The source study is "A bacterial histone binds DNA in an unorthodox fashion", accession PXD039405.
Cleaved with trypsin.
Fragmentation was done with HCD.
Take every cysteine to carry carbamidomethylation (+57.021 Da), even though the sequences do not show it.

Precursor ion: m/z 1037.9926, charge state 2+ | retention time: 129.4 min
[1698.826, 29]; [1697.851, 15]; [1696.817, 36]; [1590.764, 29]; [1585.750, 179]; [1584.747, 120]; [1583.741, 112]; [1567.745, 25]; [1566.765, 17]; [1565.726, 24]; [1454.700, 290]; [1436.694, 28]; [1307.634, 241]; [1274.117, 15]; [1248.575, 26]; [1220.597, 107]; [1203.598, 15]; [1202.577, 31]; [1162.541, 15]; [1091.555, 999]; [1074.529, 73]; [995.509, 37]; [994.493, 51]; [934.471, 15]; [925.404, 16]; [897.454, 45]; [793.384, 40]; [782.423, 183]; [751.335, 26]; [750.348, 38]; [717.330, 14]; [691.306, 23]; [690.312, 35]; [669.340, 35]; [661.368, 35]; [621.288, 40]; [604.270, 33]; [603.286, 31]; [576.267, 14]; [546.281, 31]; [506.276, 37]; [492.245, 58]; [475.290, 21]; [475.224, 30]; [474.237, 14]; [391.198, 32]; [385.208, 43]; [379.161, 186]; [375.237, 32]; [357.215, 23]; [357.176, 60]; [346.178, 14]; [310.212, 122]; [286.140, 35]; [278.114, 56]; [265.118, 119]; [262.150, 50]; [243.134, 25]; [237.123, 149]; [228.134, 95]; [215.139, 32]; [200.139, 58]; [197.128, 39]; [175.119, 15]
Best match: TYNLEFSEPPDLYMISR - 99%
Modifications: none
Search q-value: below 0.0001
Protein: Uncharacterized protein (Bd2223, Q6ML03)
Organism: Bdellovibrio bacteriovorus
Measured neutral mass: 2073.971 Da
Peak assignments: y1 at 175.119; int(NL-CO) at 200.139; int(LE-CO) at 215.139; int(NL) at 228.134; a2 at 237.123; int(LE) at 243.134; y2 at 262.150; b2 at 265.118; int(YN) at 278.114; int(NLE) at 357.176; y3 at 375.237; b3 at 379.161; int(YNL) at 391.198; b4-H2O at 474.237; b4 at 492.245; y4 at 506.276; y9^2 at 546.281; b5 at 621.288; y5 at 669.340; int(PPDLYM) at 717.330; b6-H2O at 750.348; b6-NH3 at 751.335; y6 at 782.423; y7 at 897.454; y9-NH3 at 1074.529; y9 at 1091.555; y10-H2O at 1202.577; y10 at 1220.597; y11 at 1307.634; y12-H2O at 1436.694; y12 at 1454.700; y13-H2O at 1565.726; y13 at 1583.741; y13 isotope at 1584.747; y13 2nd isotope at 1585.750; y14 at 1696.817